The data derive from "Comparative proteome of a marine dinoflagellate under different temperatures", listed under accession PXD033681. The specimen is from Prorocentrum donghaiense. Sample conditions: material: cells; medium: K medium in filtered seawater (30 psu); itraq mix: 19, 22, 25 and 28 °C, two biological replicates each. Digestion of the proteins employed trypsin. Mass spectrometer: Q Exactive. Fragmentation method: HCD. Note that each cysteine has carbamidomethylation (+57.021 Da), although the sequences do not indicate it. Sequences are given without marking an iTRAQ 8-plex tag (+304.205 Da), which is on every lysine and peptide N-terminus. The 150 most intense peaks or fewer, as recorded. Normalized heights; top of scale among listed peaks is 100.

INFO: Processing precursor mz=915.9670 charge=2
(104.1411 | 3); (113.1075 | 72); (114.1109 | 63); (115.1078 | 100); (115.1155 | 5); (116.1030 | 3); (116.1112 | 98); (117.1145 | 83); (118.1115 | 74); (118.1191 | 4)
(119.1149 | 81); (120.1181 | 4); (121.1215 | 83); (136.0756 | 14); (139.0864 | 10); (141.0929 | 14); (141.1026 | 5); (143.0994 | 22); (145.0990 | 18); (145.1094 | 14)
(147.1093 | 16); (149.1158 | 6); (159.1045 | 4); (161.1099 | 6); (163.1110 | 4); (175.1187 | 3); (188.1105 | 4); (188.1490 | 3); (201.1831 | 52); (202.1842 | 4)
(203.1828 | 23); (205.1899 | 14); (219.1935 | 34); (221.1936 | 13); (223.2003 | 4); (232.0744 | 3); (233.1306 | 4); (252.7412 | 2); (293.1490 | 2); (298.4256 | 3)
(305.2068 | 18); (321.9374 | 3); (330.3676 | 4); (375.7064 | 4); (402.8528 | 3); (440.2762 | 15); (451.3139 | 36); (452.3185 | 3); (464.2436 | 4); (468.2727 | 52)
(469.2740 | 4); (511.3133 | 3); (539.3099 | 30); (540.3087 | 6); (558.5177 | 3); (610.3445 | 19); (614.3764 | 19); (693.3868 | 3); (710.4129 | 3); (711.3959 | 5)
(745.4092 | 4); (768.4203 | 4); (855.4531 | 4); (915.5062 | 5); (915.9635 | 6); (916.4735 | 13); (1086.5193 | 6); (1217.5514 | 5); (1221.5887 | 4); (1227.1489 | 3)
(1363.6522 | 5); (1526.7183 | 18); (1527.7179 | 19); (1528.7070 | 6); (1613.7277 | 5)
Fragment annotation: 451.31 = y1, 614.38 = y2, 745.41 = y3, 1221.59 = y8, 1363.65 = y10, 468.27 = b1, 539.31 = b2, 610.34 = b3, 711.40 = b4, 768.42 = b5, 855.45 = b6, 1086.52 = b8, 1217.55 = b9, 693.39 = b4-H2O, 440.28 = a1, 511.31 = a2, 915.96 = parent++, 136.08 = immonium Y, 113.11 = reporter ion, 114.11 = reporter ion, 115.11 = reporter ion, 115.12 = reporter ion, 116.10 = reporter ion, 116.11 = reporter ion, 117.11 = reporter ion, 118.11 = reporter ion, 118.12 = reporter ion, 119.11 = reporter ion, 120.12 = reporter ion, 121.12 = reporter ion, 452.32 = y1 iso1, 469.27 = b1 iso1, 540.31 = b2 iso1
Best hit: YAATGSCAMYK
Estimated confidence: firm
Modifications: only the fixed ones | Elemental formula: C66[13C]14H127N19[15N]2O23S2 | Calculated mass: 1829.9266 Da | Intensity explained: 70% | Bond coverage: 9 of 10 | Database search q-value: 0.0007 | Order not fixed by the main ion series: C7-A8